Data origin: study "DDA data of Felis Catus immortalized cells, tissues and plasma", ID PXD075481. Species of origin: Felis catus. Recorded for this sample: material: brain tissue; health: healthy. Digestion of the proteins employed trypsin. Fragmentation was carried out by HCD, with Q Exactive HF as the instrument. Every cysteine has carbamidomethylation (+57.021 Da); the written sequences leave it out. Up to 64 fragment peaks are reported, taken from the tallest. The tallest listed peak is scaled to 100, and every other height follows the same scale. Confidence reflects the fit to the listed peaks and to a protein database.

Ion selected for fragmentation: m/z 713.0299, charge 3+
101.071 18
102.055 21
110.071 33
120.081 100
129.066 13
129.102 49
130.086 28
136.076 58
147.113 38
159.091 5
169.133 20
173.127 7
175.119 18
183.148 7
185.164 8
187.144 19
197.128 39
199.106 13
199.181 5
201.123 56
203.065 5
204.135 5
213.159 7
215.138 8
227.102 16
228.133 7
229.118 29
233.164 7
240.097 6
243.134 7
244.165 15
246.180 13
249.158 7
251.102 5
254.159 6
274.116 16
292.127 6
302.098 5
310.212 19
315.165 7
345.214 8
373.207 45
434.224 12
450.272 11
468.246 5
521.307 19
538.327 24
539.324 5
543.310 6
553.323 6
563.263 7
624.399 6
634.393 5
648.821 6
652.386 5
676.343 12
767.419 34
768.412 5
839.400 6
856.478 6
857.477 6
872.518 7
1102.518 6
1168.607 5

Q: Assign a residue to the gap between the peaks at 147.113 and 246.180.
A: With a residue mass of 99.068, valine (V) matches the gap of 99.067.

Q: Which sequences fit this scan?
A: RPWLVDYGDSGEQIAGFVK [very strong, 99%]

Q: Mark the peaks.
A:
147.113 → y1
246.180 → y2
197.128 → y3++
450.272 → y4
521.307 → y5
634.393 → y6
254.159 → b2
553.323 → b4
652.386 → b5
767.419 → b6
1102.518 → b9
129.102 → y1-H2O
130.086 → y1-NH3
624.399 → a5
101.071 → imm. Q
102.055 → imm. E
120.081 → imm. F
136.076 → imm. Y
159.091 → imm. W

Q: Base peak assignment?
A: What appears at m/z 120.081 is imm. F, namely the immonium ion of phenylalanine.